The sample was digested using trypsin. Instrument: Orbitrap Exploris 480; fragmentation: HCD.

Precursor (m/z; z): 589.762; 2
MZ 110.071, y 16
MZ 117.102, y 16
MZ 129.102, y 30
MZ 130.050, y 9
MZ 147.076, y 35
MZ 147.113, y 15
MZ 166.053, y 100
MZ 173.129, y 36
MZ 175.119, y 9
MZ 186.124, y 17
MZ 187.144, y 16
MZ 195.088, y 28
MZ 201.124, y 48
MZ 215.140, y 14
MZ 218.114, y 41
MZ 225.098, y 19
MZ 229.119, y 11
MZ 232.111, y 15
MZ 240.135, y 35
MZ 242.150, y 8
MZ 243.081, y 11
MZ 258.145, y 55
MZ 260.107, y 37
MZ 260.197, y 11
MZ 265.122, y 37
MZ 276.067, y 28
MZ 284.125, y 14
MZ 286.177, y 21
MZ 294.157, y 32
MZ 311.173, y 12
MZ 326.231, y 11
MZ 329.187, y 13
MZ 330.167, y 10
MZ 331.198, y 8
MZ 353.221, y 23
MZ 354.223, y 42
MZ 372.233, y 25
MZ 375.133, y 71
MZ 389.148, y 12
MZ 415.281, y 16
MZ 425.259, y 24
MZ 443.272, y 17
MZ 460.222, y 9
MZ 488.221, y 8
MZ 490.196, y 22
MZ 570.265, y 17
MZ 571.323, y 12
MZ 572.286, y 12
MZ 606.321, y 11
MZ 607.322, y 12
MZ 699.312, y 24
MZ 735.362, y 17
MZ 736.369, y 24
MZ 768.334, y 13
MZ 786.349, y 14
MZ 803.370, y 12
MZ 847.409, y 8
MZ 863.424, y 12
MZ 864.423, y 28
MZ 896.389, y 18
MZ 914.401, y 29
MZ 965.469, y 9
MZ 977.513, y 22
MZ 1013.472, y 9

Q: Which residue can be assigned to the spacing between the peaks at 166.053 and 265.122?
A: The difference is 99.069, which corresponds to valine (V), residue mass 99.068.

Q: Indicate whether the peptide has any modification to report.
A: Yes, it is modified: oxidation on M10.

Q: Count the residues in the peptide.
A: The peptide is 10 residues long.

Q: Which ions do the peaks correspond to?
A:
* 166.053 = y1
* 265.122 = y2
* 195.088 = b2
* 294.157 = b3
* 570.265 = b5
* 699.312 = b6
* 786.349 = b7
* 914.401 = b8
* 1013.472 = b9
* 201.124 = y2-CH4SO
* 768.334 = b7-H2O
* 896.389 = b8-H2O
* 110.071 = imm(H)

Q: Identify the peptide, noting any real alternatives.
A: GHVFEESQVM(ox)
Assignment confidence: secure
Could also be: nothing close

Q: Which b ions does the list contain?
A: b2, b3, b5, b6, b7, b8 and b9.

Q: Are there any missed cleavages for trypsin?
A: It has none.

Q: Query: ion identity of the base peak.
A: The peak at m/z 166.053 is assigned to y1, which represents the last residue (M), charge 1+.

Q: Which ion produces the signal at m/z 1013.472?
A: m/z: 1013.472 | Ion: b9 | Description: the first 9 residues (GHVFEESQV), charge 1+